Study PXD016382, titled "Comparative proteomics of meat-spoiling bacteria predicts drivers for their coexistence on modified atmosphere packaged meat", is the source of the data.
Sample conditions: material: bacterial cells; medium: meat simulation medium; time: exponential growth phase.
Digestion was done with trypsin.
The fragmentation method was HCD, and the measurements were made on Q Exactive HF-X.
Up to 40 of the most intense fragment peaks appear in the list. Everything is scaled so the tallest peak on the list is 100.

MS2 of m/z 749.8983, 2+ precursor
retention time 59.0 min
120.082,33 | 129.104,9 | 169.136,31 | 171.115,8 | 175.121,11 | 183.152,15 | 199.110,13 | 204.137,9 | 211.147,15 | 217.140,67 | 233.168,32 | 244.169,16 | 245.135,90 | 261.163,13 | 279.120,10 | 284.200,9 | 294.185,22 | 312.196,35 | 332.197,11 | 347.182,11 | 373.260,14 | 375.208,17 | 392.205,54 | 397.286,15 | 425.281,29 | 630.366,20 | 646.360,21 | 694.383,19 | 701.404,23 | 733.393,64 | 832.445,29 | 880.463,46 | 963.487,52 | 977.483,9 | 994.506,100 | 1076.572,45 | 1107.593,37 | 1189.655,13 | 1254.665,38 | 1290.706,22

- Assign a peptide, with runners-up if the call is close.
  IMFINFSSADVVR
Confidence in the match: 0.99
Runners-up: -

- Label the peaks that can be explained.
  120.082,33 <immonium F> | 129.104,9 <n/a> | 169.136,31 <n/a> | 171.115,8 <n/a> | 175.121,11 <y1> | 183.152,15 <n/a> | 199.110,13 <n/a> | 204.137,9 <n/a> | 211.147,15 <n/a> | 217.140,67 <a2> | 233.168,32 <int FI-CO> | 244.169,16 <n/a> | 245.135,90 <b2> | 261.163,13 <int FI> | 279.120,10 <int MF> | 284.200,9 <n/a> | 294.185,22 <n/a> | 312.196,35 <n/a> | 332.197,11 <n/a> | 347.182,11 <n/a> | 373.260,14 <y3> | 375.208,17 <int FIN> | 392.205,54 <b3> | 397.286,15 <n/a> | 425.281,29 <n/a> | 630.366,20 <n/a> | 646.360,21 <y6> | 694.383,19 <n/a> | 701.404,23 <n/a> | 733.393,64 <y7> | 832.445,29 <n/a> | 880.463,46 <y8> | 963.487,52 <n/a> | 977.483,9 <y9-NH3> | 994.506,100 <y9> | 1076.572,45 <n/a> | 1107.593,37 <y10> | 1189.655,13 <n/a> | 1254.665,38 <y11> | 1290.706,22 <n/a>

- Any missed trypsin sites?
  No.